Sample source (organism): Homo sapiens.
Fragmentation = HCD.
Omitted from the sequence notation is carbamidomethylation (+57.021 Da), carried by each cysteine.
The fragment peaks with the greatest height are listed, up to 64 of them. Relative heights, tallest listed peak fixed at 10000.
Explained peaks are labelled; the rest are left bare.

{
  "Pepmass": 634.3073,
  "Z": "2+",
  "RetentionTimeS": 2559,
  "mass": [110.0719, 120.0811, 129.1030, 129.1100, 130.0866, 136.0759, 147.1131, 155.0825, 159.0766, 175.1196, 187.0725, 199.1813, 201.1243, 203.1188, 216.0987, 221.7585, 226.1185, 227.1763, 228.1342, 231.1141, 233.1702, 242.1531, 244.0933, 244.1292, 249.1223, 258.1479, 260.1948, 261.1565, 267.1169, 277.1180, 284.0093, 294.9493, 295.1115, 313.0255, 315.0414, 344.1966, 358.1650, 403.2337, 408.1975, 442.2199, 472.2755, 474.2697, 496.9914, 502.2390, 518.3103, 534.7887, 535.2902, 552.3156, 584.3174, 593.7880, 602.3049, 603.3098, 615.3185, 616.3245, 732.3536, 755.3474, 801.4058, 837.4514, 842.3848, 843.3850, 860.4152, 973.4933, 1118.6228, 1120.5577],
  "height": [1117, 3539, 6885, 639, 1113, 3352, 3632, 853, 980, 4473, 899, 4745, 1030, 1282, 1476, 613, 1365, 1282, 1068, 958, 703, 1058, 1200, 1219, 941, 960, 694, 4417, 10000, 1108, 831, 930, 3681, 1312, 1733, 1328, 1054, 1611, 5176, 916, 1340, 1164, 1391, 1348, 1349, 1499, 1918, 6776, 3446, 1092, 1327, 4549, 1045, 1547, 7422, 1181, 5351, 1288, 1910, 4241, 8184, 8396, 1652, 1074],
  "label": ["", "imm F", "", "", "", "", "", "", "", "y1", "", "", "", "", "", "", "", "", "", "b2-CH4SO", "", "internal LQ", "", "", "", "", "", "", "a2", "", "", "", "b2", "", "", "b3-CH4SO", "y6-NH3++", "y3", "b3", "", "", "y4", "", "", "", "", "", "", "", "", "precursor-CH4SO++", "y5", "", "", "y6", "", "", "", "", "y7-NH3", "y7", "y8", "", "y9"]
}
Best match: M[Oxidation]FLQEEAIDR, confident
Modified residues: oxidation on M1 | Elemental formula: C54H86N14O19S | Calculated mass: 1266.5914 Da | Error: +6.8 ppm | Explained intensity: 45% | Cleavages seen: 8 of 9 | From protein: Sorting nexin-12 (SNX12, Q9UMY4) | Location: 144-153 | Neutral mass: 1266.600 Da | Stretches of unproven order: I8-D9